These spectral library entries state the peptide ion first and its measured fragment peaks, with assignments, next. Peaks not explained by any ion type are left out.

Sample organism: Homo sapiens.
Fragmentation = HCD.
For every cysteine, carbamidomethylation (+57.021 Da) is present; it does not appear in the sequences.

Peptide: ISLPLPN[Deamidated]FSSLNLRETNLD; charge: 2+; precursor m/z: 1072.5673
183.112 / 2 "b2-18"
183.149 / 19 "int LP-28"
185.091 / 1 "int PN[Deamidated]-28"
201.123 / 5 "b2"
211.144 / 15 "int LP"
213.087 / 5 "int PN[Deamidated]"
296.197 / 7 "b3-18"
298.176 / 4 "int SLP"
314.203 / 2 "b3"
324.228 / 3 "int LPL"
360.156 / 3 "int PN[Deamidated]F"
393.248 / 7 "b4-18"
411.259 / 9 "b4"
423.224 / 2 "int PLPN[Deamidated]"
496.349 / 2 "a5"
506.330 / 2 "b5-18"
524.345 / 1 "b5"
747.366 / 3 "y6"
801.890 / 3 "y14-18^2"
810.896 / 32 "y14^2"
860.446 / 3 "y7"
867.441 / 4 "y15^2"
915.961 / 11 "y16^2"
972.503 / 8 "y17^2"
974.490 / 5 "y8"
1087.579 / 2 "y9"
1174.602 / 8 "y10"
1261.640 / 13 "y11"
1408.703 / 14 "y12"
1523.732 / 9 "y13"
1602.783 / 2 "y14-18"
1603.741 / 3 "y14-17"
1620.781 / 100 "y14"
1733.866 / 9 "y15"
1830.920 / 27 "y16"
Confidence: firm

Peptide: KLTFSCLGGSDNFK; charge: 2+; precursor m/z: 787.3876
120.081 / 27 "Imm-F"
129.102 / 100 "y1-18"
130.086 / 10 "y1-17"
147.113 / 24 "y1"
187.144 / 3 "int LT-28"
214.192 / 3 "a2"
215.139 / 3 "int LT"
221.128 / 11 "int TF-28"
224.175 / 4 "b2-18"
225.160 / 3 "b2-17"
242.186 / 20 "b2"
249.123 / 4 "int TF"
294.181 / 21 "y2"
343.233 / 11 "b3"
408.224 / 20 "y3"
462.307 / 7 "a4"
490.302 / 12 "b4"
523.251 / 10 "y4"
549.338 / 3 "a5"
577.331 / 3 "b5"
610.282 / 10 "y5"
667.302 / 18 "y6"
714.333 / 4 "b13^2"
724.324 / 52 "y7"
737.363 / 7 "b6"
778.385 / 25 "parent-18^2"
778.876 / 21 "parent-17^2"
837.410 / 28 "y8"
850.447 / 11 "b7"
907.471 / 4 "b8"
997.439 / 22 "y9"
1051.521 / 7 "b10"
1067.438 / 4 "y10-17"
1084.470 / 55 "y10"
1166.555 / 15 "b11"
1231.541 / 29 "y11"
1280.601 / 13 "b12"
1314.565 / 7 "y12-18"
1315.565 / 8 "y12-17"
1332.593 / 71 "y12"
1445.671 / 32 "y13"
Confidence: firm